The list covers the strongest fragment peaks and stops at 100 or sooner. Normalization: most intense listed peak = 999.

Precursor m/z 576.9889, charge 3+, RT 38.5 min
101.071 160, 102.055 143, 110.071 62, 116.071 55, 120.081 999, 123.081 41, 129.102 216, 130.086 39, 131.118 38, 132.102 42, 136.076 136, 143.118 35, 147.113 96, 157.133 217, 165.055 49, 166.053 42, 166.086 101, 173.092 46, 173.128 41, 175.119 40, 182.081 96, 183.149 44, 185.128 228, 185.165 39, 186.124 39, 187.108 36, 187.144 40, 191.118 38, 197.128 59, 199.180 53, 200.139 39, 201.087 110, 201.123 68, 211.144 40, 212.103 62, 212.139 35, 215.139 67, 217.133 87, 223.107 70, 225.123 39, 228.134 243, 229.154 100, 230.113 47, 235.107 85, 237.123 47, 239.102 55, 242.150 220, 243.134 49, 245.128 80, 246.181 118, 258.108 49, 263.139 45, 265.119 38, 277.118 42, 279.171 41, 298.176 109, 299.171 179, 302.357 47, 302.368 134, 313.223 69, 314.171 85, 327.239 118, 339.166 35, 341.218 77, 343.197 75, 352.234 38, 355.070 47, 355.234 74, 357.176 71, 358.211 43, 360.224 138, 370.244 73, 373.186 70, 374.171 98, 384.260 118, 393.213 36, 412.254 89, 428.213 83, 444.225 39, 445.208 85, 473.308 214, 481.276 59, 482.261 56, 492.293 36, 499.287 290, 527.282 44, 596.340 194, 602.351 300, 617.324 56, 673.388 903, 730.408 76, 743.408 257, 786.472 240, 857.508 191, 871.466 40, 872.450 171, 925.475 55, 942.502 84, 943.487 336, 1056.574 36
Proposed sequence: KIQEPFQ[+0.9840]AIAELNVK, secure
Mods: deamidation on Q7
Molecular formula: C79H129N19O24
Calculated mass: 1727.9458 Da
Mass error: -0.5 ppm
Cleavages seen: 12 of 14
Precursor neutral mass: 1727.945 Da
Order not fixed by the main ion series: K1-Q3
Assigned peaks: imm Q 101.07; imm E 102.06; imm F 120.08; y1-18 129.10; y1-17 130.09; y1 147.11; int(AI-28) 157.13; int(Q[+0.9840]A-28) 173.09; int(AI) 185.13; int(LN-28) 200.14; int(Q[+0.9840]A) 201.09; int(EL-28) 215.14; int(PF-28) 217.13; int(EL-18) 225.12; int(LN) 228.13; y2-17 229.15; int(QE-28) 230.11; int(IQ) 242.15; int(EL) 243.13; int(PF) 245.13; y2 246.18; int(QE) 258.11; int(FQ[+0.9840]) 277.12; int(Q[+0.9840]AI) 314.17; int(ELN-18) 339.17; y3-17 343.20; b3-18 352.23; int(ELN) 357.18; y3 360.22; b3 370.24; int(EPF) 374.17; b7-17^2 428.21; int(PFQ[+0.9840]A) 445.21; y4 473.31; b4-18 481.28; b4-17 482.26; b4 499.29; b5 596.34; y5 602.35; y6 673.39; b6 743.41; y7 786.47; y8 857.51; b7 872.45; b8-18 925.48; b8 943.49; b9 1056.57

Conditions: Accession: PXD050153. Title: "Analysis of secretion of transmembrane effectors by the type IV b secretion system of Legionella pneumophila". The sample was taken from Legionella pneumophila. Enzyme: trypsin. Fragmentation: HCD; instrument: Q Exactive.